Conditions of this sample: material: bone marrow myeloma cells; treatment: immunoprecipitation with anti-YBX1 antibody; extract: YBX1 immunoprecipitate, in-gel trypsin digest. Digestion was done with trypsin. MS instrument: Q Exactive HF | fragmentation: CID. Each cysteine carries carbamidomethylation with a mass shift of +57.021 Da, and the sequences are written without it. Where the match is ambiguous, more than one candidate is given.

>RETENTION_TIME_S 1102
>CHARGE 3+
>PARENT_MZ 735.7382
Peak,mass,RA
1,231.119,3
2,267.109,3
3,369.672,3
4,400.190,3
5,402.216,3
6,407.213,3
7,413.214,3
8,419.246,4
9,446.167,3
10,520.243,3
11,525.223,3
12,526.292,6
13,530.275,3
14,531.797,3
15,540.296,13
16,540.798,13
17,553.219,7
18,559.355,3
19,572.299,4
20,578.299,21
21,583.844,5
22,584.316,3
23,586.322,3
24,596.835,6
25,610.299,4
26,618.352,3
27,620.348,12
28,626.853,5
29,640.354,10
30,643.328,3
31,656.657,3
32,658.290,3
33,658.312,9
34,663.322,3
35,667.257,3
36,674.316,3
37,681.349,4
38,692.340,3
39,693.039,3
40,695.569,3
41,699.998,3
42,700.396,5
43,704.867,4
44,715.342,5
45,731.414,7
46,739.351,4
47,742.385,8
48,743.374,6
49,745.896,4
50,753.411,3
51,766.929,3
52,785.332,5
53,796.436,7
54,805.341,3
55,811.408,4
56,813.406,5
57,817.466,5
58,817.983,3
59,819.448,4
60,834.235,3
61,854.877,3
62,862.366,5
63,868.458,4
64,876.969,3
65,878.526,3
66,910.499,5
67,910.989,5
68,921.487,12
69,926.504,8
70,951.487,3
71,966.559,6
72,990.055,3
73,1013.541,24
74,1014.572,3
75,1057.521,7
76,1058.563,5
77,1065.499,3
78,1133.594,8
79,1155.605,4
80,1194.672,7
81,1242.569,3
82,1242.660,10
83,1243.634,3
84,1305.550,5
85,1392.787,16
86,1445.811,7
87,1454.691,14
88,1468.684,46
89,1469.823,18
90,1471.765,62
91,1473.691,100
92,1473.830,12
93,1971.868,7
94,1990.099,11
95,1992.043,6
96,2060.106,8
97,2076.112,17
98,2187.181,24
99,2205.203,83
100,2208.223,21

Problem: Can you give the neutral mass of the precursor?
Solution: 2204.193 Da, where the mass equals 3 times (m/z − 1.00728).

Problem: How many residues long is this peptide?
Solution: Residue count: 21.

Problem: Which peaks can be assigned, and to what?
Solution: 742.385 [y7], 813.406 [y8], 407.213 [y8^2+], 926.504 [y9], 1013.541 [y10], 620.348 [y12^2+], 753.411 [y14^2+], 817.466 [y15^2+], 910.499 [y17^2+], 1990.099 [y19], 693.039 [y20^3+], 572.299 [b6], 700.396 [b7], 540.296 [b10^2+], 596.835 [b11^2+], 640.354 [b12^2+], 1392.787 [b13], 819.448 [b16^2+], 2060.106 [y20-NH3], 1445.811 [b14-H2O], 766.929 [b15-H2O^2+], 2205.203 [p], 540.798 [b10^2+ iso1]

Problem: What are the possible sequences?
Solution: KSAVADKHELLSLASSNHLGK
ID confidence: 0.99